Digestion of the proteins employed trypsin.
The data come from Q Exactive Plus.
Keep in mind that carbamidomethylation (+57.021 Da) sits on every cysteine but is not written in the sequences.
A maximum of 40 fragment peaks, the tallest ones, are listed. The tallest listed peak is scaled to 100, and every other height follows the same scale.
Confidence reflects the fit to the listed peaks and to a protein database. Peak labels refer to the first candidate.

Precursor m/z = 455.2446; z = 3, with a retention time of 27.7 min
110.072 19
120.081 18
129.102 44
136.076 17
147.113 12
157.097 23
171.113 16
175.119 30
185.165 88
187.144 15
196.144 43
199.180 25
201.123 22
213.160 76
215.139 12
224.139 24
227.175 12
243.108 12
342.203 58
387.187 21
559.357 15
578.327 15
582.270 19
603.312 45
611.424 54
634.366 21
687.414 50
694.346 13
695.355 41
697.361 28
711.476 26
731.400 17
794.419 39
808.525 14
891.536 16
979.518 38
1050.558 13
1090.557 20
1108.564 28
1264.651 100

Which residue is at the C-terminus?
R = arginine.

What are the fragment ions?
1264.651  y11
603.312  y5
129.102  a2
979.518  y8
175.119  y1
1108.564  y9
157.097  b2
387.187  int GVET
1090.557  y9-18
120.081  Imm-F
731.400  y6

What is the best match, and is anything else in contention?
VGVETFKAEVER
Reliability: secure, 99%